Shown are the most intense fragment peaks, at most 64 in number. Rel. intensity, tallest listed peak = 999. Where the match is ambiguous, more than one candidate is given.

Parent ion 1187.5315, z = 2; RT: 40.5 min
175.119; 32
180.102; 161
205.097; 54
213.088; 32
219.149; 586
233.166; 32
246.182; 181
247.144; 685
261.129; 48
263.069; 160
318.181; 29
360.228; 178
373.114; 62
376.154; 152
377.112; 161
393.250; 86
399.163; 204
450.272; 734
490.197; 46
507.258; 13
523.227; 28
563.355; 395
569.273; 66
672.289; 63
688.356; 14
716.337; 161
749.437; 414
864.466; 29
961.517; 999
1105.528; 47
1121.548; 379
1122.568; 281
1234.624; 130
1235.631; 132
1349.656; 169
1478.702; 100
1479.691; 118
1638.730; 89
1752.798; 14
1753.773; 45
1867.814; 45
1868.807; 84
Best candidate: VFIM[Oxidation]DNC[Carbamidomethyl]EDLC[Carbamidomethyl]PDWLGFVK - high, 99%
Formula: C106H156N24O32S3
Calculated mass: 2373.0480 Da
Intensity explained: 85%
Bonds covered: 15 of 18
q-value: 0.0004
Taxon: Leishmania mexicana
Stretches of unproven order: V1-F2, D5-N6, V18-K19
Marked peaks: 246.182 (y2), 393.250 (y3), 450.272 (y4), 563.355 (y5), 749.437 (y6), 864.466 (y7), 961.517 (y8), 1121.548 (y9), 1234.624 (y10), 1349.656 (y11), 1478.702 (y12), 1638.730 (y13), 1867.814 (y15), 247.144 (b2), 360.228 (b3), 219.149 (a2), 205.097 (internal-GF), 213.088 (internal-PD), 261.129 (internal-IM[Oxidation]), 263.069 (internal-M[Oxidation]D), 318.181 (internal-LGF), 376.154 (internal-IM[Oxidation]D), 377.112 (internal-M[Oxidation]DN), 490.197 (internal-IM[Oxidation]DN), 523.227 (internal-FIM[Oxidation]D), 569.273 (internal-PDWLG), 716.337 (internal-PDWLGF), 1235.631 (y10 13C), 1868.807 (y15 13C)

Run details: The sample under study is from Leishmania mexicana MHOM/GT/2001/U1103. The study defines the protein composition of the Leishmania mexicana promastigote flagellum. Promastigotes were deflagellated by calcium shock and mechanical shearing; isolated flagella and deflagellated cell bodies were each split into detergent-soluble and detergent-insoluble fractions, and the four fractions were compared by label-free spectral index quantitation (SINQ) to find proteins enriched in each. Recorded for this sample: run type: fraction series; time: promastigote stage; material: deflagellated cell bodies; extract: detergent-soluble (1% octylglucoside supernatant); fraction: gel slice 3. Protein digestion was performed with trypsin. Acquired on Q Exactive.